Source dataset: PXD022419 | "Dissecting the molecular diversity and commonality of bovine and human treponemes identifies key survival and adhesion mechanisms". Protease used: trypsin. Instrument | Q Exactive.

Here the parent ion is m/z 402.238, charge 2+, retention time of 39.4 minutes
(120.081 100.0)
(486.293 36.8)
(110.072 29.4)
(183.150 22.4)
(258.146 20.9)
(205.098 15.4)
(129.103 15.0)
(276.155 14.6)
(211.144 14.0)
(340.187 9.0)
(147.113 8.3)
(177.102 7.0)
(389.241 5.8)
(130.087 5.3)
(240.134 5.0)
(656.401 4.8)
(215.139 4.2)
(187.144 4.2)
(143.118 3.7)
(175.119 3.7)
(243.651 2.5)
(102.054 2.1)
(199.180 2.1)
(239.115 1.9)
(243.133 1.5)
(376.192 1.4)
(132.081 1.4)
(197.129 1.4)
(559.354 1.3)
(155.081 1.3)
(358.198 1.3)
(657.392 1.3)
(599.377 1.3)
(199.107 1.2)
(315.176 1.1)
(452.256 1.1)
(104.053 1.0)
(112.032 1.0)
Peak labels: 147.11: y1; 276.16: y2; 389.24: y3; 486.29: y4; 243.65: y4^2; 599.38: y5; 656.40: y6; 205.10: b2; 129.10: y1-H2O; 130.09: y1-NH3; 258.15: y2-H2O; 177.10: a2; 183.15: int(IP-CO); 211.14: int(IP); 215.14: int(IE-CO); 243.13: int(IE); 340.19: int(PIE); 120.08: immonium F
Top hit: FGIPIEK (99%)
Calculated mass: 802.4589 Da
Intensity explained: 81%
Bond coverage: 6 of 6
Protein match: Uncharacterized protein (TPE_2681, S6A280)
Protein positions: 267-273
Measured neutral mass: 802.461 Da